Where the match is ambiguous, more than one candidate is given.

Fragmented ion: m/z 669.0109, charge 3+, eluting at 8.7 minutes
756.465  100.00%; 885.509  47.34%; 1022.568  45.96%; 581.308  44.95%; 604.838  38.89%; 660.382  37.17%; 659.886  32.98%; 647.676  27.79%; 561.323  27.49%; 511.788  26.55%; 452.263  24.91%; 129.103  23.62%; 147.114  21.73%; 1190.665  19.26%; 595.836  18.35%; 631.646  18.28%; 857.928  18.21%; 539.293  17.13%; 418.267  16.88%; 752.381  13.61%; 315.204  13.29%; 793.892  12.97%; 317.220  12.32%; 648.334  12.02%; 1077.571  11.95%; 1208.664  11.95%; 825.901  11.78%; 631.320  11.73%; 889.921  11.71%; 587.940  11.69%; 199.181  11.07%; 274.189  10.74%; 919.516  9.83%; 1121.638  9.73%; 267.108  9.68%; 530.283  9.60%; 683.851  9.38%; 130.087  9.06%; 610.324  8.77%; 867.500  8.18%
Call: ILQM(ox)HANHREDIQEVR
How sure: good
Modified residues: oxidation on M4 | Elemental formula: C83H137N29O27S | Intensity explained: 16% | Bond coverage: 7 of 15 | From protein: Elongation factor G (fusA, A0A8S0W1Y7) | Protein positions: 354-369 | Precursor neutral mass: 2004.011 Da
Peak assignments:
p-64^3+	647.676
y14-64^2+	857.928
y12^2+	752.381
y10^2+	648.334
y13^2+	825.901
y15^3+	631.320
y14^2+	889.921
a2	199.181
y2	274.189
y11^2+	683.851
Probably mixed in: KSVHEPLQTGLK/2 at m/z 668.89, with y1 147.114, b3 315.204, y3 317.220, y4 418.267, b4 452.263, b5 581.308, y7 756.465, y8 885.509, y9 1022.568, b10 1077.571, y10 1121.638, b11 1190.665

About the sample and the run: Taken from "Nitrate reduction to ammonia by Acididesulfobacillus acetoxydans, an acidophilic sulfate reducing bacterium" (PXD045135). The sample derives from Acididesulfobacillus acetoxydans. Sample details: strain: DSM 29876; material: cells; medium: anoxic basal medium with glycerol and yeast extract; time: mid-exponential phase; treatment: nitrate as electron acceptor (20 mM nitrate). Proteins were proteolysed with trypsin. Peptides were fragmented with HCD and the spectra were recorded on Orbitrap Exploris 480.